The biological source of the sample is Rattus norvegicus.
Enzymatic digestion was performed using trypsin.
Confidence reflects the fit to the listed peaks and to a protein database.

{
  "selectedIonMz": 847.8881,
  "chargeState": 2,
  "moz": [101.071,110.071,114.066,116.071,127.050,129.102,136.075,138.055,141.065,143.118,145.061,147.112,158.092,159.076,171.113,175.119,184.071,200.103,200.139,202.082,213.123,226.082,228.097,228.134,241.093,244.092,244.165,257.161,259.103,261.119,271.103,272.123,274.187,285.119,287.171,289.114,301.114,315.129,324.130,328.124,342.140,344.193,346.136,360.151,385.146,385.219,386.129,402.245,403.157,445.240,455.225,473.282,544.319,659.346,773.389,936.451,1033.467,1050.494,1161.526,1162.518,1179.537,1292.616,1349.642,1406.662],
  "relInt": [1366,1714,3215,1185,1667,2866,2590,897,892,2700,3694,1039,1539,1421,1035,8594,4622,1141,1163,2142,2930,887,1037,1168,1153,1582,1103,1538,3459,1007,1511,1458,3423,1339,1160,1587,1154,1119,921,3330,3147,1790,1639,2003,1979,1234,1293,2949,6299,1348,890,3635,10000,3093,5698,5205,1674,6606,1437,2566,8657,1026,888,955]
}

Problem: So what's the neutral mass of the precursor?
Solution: The m/z less the proton mass (1.00728), all multiplied by 2, is 1693.762 Da.

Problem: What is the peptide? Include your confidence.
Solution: [Carbamyl]-TGSGGIENYNDAAQVR
Match confidence: 85%

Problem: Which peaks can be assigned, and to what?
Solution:
101.071	imm Q
136.075	imm Y
143.118	internal GI-CO
145.061	b1
158.092	y1-NH3
171.113	internal GI
175.119	y1
184.071	b2-H2O
200.103	internal AQ
200.139	internal QV-CO
202.082	b2
226.082	internal EN-H2O
228.134	internal QV
244.092	internal EN
257.161	y2-NH3
259.103	internal GSGG
261.119	a3
271.103	b3-H2O
274.187	y2
289.114	b3
301.114	internal NDA
328.124	b4-H2O
346.136	b4
385.146	b5-H2O
385.219	y3-NH3
402.245	y3
403.157	b5
473.282	y4
544.319	y5
659.346	y6
773.389	y7
936.451	y8
1033.467	y9-NH3
1050.494	y9
1161.526	y10-H2O
1162.518	y10-NH3
1179.537	y10
1292.616	y11
1349.642	y12
1406.662	y13

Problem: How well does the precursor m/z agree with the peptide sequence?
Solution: From the calculated m/z, 847.8901, an error of -2.3 ppm follows.

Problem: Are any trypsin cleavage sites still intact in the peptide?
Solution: Count: 0.

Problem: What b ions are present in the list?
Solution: b1, b2, b3, b4 and b5.